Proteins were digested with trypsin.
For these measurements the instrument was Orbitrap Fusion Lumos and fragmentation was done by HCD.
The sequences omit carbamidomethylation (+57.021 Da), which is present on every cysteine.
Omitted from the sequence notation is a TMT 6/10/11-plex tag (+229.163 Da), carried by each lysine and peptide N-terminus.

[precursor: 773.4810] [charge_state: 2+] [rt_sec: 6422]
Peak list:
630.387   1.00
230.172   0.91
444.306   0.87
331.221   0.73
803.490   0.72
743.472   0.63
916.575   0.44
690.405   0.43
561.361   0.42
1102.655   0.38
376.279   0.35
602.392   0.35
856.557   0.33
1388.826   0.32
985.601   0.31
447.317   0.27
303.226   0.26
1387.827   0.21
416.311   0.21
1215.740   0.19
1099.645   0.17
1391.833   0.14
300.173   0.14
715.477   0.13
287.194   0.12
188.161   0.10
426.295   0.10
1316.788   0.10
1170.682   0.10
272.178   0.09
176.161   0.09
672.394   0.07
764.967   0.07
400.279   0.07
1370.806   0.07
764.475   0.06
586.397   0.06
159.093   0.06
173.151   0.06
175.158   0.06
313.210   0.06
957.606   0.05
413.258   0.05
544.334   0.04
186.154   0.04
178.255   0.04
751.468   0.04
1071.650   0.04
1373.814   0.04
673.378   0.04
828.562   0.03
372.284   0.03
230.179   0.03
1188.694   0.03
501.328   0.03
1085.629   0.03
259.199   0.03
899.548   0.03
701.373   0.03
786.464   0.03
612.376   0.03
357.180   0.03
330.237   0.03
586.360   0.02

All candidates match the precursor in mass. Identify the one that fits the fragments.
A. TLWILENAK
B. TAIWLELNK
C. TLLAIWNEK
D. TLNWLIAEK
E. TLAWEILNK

It's A: TLWILENAK. The b and y ion matches total 16 for A, 4 for B, 6 for C, 6 for D and 6 for E.

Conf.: high, 99%
Labelled peaks: immonium W 159.09, cleaved tag 230.17, LW-CO internal 272.18, LW internal 300.17, a1+ 303.23, b1+ 331.22, LEN internal 357.18, y1+ 376.28, LWI internal 413.26, a2+ 416.31, b2-H2O+ 426.30, b2+ 444.31, y2+ 447.32, y3-NH3+ 544.33, y3+ 561.36, a3+ 602.39, b3-H2O+ 612.38, b3+ 630.39, y4-H2O+ 672.39, y4-NH3+ 673.38, y4+ 690.41, a4+ 715.48, b4+ 743.47, precursor-H2O++ 764.48, precursor-NH3++ 764.97, y5-NH3+ 786.46, y5+ 803.49, a5+ 828.56, b5+ 856.56, y6-NH3+ 899.55, y6+ 916.58, a6+ 957.61, b6+ 985.60, a7+ 1071.65, y7-NH3+ 1085.63, b7+ 1099.65, y7+ 1102.66, b8+ 1170.68, y8+ 1215.74